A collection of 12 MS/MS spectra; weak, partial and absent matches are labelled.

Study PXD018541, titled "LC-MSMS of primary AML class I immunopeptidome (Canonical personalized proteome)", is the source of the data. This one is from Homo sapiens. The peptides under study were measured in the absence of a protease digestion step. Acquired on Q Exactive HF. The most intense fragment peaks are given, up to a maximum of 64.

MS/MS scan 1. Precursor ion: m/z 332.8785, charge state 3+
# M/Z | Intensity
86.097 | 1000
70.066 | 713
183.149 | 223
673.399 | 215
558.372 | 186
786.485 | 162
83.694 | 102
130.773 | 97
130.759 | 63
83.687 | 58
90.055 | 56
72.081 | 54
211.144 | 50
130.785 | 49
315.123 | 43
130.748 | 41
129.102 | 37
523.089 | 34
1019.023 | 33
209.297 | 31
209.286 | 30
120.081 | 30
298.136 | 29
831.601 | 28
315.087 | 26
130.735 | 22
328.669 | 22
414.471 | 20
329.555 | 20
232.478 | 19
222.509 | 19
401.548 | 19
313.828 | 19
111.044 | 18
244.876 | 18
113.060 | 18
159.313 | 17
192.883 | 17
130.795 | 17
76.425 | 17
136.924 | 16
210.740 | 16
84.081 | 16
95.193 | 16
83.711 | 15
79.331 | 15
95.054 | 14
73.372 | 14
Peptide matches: {"IPLDKRLAA": "fairly confident, 95%"}
Intensity explained: 69%
Bond coverage: 4 of 8
Source protein: SNW domain-containing protein 1 (SNW1, Q13573)
Location: 262-270
Protein's organism: Homo sapiens
Measured neutral mass: 995.614 Da
Explained peaks:
70.066  imm. P
84.081  imm. K-NH3
86.097  imm. L/I
90.055  y1
183.149  a2
211.144  b2
558.372  y5
673.399  y6
786.485  y7

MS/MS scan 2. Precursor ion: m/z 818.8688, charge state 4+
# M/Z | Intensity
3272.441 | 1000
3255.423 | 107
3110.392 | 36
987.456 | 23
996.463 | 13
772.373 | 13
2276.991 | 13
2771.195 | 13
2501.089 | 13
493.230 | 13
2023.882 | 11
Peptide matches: {"YRQYNRDWQSYYYHHPQDRDRYY": "tentative, 60%"}
Measured neutral mass: 3271.446 Da
Explained peaks:
772.373  y5
996.463  b7
2023.882  b14
2276.991  y16
2501.089  b18
3272.441  precursor

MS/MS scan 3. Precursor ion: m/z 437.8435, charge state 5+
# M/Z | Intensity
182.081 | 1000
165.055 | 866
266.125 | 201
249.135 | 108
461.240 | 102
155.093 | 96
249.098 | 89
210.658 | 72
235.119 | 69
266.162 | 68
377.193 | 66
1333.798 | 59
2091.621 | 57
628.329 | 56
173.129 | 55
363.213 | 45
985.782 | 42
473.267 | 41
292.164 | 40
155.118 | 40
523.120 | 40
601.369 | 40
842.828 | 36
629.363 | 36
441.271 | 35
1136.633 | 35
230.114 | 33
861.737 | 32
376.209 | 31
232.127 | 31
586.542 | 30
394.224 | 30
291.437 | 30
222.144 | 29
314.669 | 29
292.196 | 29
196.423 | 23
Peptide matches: {"KHQPHKVTQYKKGKDSLY": "tentative, 60%"}
Measured neutral mass: 2184.181 Da
Explained peaks:
182.081  y1
249.135  b2-NH3
266.162  b2
314.669  b5^2+
363.213  PHK internal
376.209  b3-H2O
377.193  b3-NH3
394.224  b3
473.267  b4-H2O
628.329  b5

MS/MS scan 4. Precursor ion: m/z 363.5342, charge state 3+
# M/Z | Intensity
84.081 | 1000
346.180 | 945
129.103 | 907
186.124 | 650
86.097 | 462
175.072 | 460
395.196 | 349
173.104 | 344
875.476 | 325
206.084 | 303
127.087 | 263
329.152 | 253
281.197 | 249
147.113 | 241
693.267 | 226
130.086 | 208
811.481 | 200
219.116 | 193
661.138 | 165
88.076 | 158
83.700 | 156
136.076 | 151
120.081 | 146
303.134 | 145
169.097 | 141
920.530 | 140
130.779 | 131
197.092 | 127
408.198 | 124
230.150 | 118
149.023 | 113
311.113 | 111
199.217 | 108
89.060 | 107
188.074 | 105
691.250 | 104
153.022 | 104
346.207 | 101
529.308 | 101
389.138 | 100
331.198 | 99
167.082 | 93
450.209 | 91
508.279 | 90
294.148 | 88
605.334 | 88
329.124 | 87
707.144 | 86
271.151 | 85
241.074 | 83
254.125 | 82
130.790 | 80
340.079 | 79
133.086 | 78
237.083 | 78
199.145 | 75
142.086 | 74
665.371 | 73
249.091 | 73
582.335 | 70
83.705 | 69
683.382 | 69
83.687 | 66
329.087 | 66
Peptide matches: {"NVNRPLTM(ox)K": "confident, 99%"}
Intensity explained: 40%
Bond coverage: 6 of 8
Source protein: Endothelial transcription factor GATA-2 (GATA2, P23769)
Location: 381-389
Protein's organism: Homo sapiens
Measured neutral mass: 1087.581 Da
Explained peaks:
84.081  imm. K-NH3
86.097  imm. L/I
129.103  y1-H2O
130.086  y1-NH3
147.113  y1
186.124  a2
197.092  b2-NH3
230.150  y2-CH4SO
294.148  y2
331.198  y3-CH4SO
395.196  y3
508.279  y4
605.334  y5
811.481  y7-CH4SO
875.476  y7

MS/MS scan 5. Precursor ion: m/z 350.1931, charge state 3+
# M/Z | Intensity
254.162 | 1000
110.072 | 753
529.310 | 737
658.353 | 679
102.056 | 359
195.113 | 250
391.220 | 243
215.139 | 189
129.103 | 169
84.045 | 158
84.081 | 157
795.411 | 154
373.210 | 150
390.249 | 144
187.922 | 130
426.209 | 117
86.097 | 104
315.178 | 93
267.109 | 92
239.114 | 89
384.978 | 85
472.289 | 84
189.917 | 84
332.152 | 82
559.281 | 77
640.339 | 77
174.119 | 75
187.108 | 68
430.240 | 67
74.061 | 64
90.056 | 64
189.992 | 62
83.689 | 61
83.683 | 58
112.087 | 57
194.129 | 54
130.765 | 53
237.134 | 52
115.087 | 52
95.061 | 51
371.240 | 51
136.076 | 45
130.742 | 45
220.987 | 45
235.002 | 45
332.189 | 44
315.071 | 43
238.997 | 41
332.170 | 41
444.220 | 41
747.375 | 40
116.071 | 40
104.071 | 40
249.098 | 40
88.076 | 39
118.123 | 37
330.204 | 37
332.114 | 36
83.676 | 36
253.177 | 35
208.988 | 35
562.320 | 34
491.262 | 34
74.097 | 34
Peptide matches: {"RPHEGTRPV": "confident, 99%"}
Intensity explained: 65%
Bond coverage: 6 of 8
Source protein: Coronin-1A (CORO1A, P31146)
Location: 216-224
Protein's organism: Homo sapiens
Measured neutral mass: 1047.557 Da
Explained peaks:
74.061  imm. T
84.045  imm. E-H2O
102.056  imm. E
110.072  imm. H
112.087  imm. R-NH3
187.108  b3-H2O^2+
215.139  y2
237.134  b2-NH3
239.114  HE-CO internal
249.098  HE-H2O internal
254.162  b2
267.109  HE internal
315.178  GTR internal
371.240  y3
373.210  b3-H2O
391.220  b3
444.220  EGTR internal
472.289  y4
529.310  y5
640.339  y6-H2O
658.353  y6
795.411  y7

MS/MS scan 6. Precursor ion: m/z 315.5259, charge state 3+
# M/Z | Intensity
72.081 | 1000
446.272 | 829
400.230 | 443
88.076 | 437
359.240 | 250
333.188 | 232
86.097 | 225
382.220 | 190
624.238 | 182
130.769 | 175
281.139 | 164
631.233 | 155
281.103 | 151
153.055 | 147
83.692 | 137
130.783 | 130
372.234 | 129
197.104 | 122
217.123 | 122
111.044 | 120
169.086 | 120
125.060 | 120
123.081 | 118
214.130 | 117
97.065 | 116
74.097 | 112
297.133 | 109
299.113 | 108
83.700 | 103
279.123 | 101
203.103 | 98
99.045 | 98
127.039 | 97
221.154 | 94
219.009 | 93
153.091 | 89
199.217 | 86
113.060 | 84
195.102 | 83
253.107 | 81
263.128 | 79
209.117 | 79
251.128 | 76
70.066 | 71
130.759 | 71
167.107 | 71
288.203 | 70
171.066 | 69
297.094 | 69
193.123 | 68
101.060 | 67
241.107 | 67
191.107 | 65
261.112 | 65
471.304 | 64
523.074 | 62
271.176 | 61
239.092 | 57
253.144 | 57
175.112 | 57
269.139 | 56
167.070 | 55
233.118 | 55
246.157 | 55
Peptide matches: {"GRVSVSARI": "confident, 99%"}
Intensity explained: 38%
Bond coverage: 5 of 8
Source protein: Thioredoxin-interacting protein (TXNIP, Q9H3M7)
Location: 176-184
Protein's organism: Homo sapiens
Measured neutral mass: 943.556 Da
Explained peaks:
72.081  imm. V
86.097  imm. L/I
197.104  b2-NH3
214.130  b2
271.176  y2-NH3
288.203  y2
359.240  y3
372.234  a4
382.220  b4-H2O
400.230  b4
446.272  y4

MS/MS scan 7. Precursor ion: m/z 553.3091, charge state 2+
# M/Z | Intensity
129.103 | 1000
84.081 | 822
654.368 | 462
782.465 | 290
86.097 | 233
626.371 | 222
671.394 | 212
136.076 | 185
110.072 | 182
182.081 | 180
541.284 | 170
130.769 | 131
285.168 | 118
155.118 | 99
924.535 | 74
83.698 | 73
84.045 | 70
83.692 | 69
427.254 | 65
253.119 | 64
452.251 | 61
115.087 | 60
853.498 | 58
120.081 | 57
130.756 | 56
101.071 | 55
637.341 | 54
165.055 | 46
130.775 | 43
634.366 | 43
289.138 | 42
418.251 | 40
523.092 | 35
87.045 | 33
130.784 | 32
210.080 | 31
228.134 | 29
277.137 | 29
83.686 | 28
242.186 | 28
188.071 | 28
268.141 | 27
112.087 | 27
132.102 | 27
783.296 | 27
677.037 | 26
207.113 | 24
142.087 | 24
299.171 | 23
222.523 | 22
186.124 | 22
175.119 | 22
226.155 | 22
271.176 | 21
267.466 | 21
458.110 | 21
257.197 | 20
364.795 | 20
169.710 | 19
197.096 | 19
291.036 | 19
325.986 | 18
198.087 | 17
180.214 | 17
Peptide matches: {"QRQQIKAAY": "confident, 99%"}
Intensity explained: 54%
Bond coverage: 6 of 8
Source protein: Annexin A1 (ANXA1, P04083)
Location: 76-84
Protein's organism: Homo sapiens
Measured neutral mass: 1104.604 Da
Explained peaks:
84.045  imm. Q-NH3
84.081  imm. K-NH3
86.097  imm. L/I
101.071  a1
112.087  imm. R-NH3
136.076  imm. Y
182.081  y1
253.119  y2
268.141  b2-NH3
271.176  KAA internal
285.168  b2
418.251  b7-H2O^2+
427.254  b7^2+
452.251  y4
541.284  b4
626.371  a5
637.341  b5-NH3
654.368  b5
782.465  b6
853.498  b7
924.535  b8

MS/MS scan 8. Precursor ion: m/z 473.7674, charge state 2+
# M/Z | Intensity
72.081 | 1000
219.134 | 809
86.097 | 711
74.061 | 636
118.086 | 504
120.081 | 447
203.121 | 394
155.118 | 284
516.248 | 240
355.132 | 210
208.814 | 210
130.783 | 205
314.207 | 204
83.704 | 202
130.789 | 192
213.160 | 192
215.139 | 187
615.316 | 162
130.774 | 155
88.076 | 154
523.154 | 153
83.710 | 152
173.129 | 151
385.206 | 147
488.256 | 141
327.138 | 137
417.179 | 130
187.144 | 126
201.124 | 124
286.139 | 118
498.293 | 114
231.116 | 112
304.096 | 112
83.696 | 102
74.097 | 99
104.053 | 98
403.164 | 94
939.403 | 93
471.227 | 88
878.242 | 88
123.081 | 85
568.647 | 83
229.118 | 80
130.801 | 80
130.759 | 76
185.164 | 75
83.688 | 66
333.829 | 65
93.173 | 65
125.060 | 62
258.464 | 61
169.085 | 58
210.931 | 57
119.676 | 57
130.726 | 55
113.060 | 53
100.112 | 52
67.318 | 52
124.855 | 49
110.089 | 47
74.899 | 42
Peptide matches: {"VMGDLVLTV": "confident, 99%"}
Intensity explained: 59%
Bond coverage: 6 of 8
Source protein: TYRO protein tyrosine kinase-binding protein (TYROBP, O43914)
Location: 47-55
Protein's organism: Homo sapiens
Measured neutral mass: 945.520 Da
Explained peaks:
72.081  imm. V
74.061  imm. T
86.097  imm. L/I
104.053  imm. M
118.086  y1
185.164  LV-CO internal
187.144  LT-CO internal
201.124  y2-H2O
203.121  a2
213.160  LV internal
215.139  LT internal
219.134  y2
229.118  DL internal
231.116  b2
286.139  GDL internal
304.096  MGD internal
314.207  y3-H2O
385.206  GDLV internal
403.164  b4
417.179  MGDL internal
488.256  a5
516.248  b5
615.316  b6

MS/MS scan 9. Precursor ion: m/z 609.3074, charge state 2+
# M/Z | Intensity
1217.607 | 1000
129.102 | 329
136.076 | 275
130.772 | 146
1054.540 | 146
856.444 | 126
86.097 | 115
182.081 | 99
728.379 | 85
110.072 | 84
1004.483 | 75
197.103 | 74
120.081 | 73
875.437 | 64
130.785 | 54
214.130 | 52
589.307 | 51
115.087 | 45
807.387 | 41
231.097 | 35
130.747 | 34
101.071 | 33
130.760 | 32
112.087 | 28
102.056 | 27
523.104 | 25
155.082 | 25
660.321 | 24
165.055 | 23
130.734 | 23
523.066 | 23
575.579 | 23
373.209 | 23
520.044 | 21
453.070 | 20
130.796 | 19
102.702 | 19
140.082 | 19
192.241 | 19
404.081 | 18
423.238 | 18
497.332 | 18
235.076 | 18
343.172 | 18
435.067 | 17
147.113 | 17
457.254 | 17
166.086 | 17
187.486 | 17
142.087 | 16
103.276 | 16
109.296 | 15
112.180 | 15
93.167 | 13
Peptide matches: {"GREFVRQYY": "confident, 99%"}
Intensity explained: 57%
Bond coverage: 6 of 8
Measured neutral mass: 1216.600 Da
Explained peaks:
101.071  imm. Q
102.056  imm. E
112.087  imm. R-NH3
120.081  imm. F
136.076  imm. Y
182.081  y1
197.103  b2-NH3
214.130  b2
343.172  b3
373.209  b6^2+
589.307  b5
728.379  y5
856.444  b7-NH3
875.437  y6
1004.483  y7
1217.607  precursor

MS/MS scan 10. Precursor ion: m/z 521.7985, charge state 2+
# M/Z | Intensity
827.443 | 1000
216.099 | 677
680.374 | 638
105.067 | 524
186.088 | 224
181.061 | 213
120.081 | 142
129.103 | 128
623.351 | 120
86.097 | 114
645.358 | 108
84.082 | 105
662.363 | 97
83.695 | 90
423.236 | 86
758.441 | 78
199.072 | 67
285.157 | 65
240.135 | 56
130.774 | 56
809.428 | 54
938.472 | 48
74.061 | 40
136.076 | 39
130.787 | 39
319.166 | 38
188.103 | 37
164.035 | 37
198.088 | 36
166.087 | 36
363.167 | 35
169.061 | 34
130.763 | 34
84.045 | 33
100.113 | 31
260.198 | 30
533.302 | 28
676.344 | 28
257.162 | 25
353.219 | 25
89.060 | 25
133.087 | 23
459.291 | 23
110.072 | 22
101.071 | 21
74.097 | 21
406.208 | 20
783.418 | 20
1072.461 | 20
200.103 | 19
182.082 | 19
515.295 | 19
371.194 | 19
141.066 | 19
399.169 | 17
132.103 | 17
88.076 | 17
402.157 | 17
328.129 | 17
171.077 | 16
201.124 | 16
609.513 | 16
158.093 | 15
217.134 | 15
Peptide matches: {"ANVLGEAQKL": "fairly confident, 90%"}
Intensity explained: 16%
Bond coverage: 6 of 9
Source protein: Immunoglobulin G-binding protein A (spa, P38507)
Location: 76-85
Protein's organism: Staphylococcus aureus
Measured neutral mass: 1041.582 Da
Explained peaks:
84.045  imm. E-H2O
84.082  imm. K-NH3
86.097  imm. L/I
101.071  imm. Q
132.103  y1
158.093  a2
169.061  b2-NH3
186.088  b2
257.162  a3
260.198  y2
285.157  b3
459.291  y4
645.358  y6
758.441  y7

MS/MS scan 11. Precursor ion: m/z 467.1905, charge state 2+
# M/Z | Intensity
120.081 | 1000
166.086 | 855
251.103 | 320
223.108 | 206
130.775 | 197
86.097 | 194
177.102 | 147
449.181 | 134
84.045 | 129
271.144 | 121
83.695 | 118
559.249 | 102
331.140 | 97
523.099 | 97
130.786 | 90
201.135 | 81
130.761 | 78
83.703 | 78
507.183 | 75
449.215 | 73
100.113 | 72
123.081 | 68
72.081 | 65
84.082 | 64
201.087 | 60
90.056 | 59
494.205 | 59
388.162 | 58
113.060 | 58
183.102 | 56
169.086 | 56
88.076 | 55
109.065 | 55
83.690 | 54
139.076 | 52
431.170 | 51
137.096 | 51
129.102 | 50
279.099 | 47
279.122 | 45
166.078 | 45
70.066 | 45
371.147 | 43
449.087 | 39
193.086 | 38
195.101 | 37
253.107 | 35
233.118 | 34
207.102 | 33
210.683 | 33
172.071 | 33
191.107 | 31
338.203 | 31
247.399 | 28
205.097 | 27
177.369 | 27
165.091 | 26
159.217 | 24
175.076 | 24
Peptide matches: {"DYGNGFGGF": "tentative, 55%"}
Measured neutral mass: 932.366 Da
Explained peaks:
120.081  imm. F
166.086  y1
172.071  GN internal
205.097  y2-H2O
223.108  y2
251.103  a2
279.099  b2
507.183  b5

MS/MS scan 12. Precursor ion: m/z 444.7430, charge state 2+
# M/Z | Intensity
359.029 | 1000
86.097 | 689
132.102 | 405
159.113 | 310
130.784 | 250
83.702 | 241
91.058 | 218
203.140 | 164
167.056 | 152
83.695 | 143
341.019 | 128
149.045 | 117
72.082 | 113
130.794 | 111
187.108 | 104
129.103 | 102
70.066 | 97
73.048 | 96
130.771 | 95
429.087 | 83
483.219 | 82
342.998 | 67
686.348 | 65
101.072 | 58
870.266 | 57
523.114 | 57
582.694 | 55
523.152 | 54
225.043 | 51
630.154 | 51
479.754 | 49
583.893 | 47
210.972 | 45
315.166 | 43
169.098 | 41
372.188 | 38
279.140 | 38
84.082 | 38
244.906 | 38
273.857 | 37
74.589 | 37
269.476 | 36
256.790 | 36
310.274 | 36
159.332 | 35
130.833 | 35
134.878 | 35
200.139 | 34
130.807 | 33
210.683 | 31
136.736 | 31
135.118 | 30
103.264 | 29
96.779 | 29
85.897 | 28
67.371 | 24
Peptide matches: unassigned
Measured neutral mass: 887.471 Da